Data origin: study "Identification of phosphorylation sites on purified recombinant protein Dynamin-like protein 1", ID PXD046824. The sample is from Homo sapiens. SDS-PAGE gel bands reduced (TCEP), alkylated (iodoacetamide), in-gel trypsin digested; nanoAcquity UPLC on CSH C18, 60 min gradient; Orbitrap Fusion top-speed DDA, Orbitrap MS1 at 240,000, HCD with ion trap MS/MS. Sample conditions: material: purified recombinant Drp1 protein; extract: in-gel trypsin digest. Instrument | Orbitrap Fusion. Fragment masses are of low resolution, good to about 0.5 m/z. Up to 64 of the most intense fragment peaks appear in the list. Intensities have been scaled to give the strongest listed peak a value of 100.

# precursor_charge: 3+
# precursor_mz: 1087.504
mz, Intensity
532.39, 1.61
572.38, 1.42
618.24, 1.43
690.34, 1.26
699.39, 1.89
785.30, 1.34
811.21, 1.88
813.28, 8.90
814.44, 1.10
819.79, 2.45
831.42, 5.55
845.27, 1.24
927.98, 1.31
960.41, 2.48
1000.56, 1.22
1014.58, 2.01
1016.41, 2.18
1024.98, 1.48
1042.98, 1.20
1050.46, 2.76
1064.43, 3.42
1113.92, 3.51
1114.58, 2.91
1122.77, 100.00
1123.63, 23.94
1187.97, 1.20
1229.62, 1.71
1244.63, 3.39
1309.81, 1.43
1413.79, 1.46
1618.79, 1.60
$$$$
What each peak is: none made
Match: unidentified
Observed mass: 3259.490 Da